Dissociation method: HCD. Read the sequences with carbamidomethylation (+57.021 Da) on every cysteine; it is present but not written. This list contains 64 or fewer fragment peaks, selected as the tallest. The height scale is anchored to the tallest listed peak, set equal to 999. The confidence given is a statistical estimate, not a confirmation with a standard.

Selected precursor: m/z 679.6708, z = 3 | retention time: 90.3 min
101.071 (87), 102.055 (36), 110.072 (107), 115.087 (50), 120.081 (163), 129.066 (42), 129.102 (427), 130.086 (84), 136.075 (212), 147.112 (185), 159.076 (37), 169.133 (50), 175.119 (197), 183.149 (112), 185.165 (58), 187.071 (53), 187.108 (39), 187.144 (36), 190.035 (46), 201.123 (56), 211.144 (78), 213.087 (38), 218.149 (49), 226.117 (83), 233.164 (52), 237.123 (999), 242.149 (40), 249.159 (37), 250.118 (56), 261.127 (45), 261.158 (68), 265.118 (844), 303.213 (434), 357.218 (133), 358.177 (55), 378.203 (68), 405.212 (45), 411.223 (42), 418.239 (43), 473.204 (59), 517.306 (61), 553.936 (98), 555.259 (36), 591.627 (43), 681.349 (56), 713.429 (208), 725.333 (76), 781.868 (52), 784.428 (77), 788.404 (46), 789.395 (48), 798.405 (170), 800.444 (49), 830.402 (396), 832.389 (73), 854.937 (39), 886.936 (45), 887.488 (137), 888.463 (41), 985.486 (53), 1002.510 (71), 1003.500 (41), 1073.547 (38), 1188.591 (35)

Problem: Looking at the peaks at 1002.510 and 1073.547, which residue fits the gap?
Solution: gap=71.037; residue=alanine (A); residue mass=71.037

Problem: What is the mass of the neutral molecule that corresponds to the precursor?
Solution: 2035.991 Da. Working: subtract the proton mass 1.00728 from the m/z, then multiply by 3.

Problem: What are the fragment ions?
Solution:
- 136.075: imm. Y
- 159.076: internal AD-CO
- 175.119: y1
- 183.149: internal IP-CO
- 187.071: internal AD
- 211.144: internal IP
- 237.123: a2
- 261.127: internal LM[Oxidation]
- 265.118: b2
- 303.213: y2
- 357.218: y6²⁺
- 358.177: internal PLM[Oxidation]
- 378.203: b3
- 411.223: internal PVVD
- 418.239: y3
- 473.204: internal PLM[Oxidation]D
- 517.306: y4
- 553.936: y15³⁺
- 713.429: y6
- 725.333: y13²⁺
- 781.868: y14²⁺
- 798.405: y15-CH4SO²⁺
- 830.402: y15²⁺
- 832.389: b7-H2O
- 886.936: y16²⁺
- 887.488: y8
- 985.486: y9-NH3
- 1002.510: y9
- 1073.547: y10

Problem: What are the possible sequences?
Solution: TYIPLM[Oxidation]DNADSSPVVDKR - 99%